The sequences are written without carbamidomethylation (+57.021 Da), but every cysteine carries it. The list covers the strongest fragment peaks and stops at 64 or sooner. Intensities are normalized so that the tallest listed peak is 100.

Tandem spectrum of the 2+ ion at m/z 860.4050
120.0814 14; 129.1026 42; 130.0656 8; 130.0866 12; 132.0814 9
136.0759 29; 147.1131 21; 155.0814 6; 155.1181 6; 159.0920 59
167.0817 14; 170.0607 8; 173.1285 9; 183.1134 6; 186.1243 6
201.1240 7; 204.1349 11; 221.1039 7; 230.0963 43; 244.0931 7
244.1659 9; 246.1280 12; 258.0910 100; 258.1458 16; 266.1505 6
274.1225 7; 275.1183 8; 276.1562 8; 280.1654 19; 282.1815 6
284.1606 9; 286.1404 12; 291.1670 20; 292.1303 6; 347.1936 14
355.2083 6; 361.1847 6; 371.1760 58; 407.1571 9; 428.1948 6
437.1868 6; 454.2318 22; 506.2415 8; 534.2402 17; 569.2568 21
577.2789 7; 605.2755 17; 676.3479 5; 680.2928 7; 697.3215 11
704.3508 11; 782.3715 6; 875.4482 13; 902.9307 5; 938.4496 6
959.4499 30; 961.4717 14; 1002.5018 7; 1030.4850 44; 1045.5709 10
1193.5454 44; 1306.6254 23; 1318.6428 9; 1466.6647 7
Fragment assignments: {"y1 +K": 147.1131, "y2 +G": 204.1349, "y3 +S": 291.1670, "y4 +Y": 454.2318, "y5 +D": 569.2568, "y6 +Q": 697.3215, "y8 +VY": 959.4499, "y9 +A": 1030.4850, "y10 +Y": 1193.5454, "y11 +L": 1306.6254, "y12 +C": 1466.6647, "y13(2+) +P": 782.3715, "y1-17": 130.0866, "y2-18": 186.1243, "y6-17": 680.2928, "a2": 129.1026, "int(PCL)": 371.1760, "int(YQD)": 407.1571, "int(CLY)": 437.1868, "int(PCLY)": 534.2402, "int(PCLYA)": 605.2755, "Imm-Y": 136.0759}
Proposed peptides:
1. GVPCLYAVYQDYSGK - 0.99
Modifications: only the fixed ones; Formula: C78H114N18O24S; Matched intensity: 46%; Bonds covered: 12 of 14; Stretches of unproven order: G1-V2, V8-Y9

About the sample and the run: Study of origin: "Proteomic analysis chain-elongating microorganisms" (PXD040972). Sample conditions: organism: Clostridium kluyveri-dominated enrichment culture; material: cell pellet; medium: mineral medium. Digestion enzyme: trypsin. Fragment spectra were generated by HCD and measured on Q Exactive.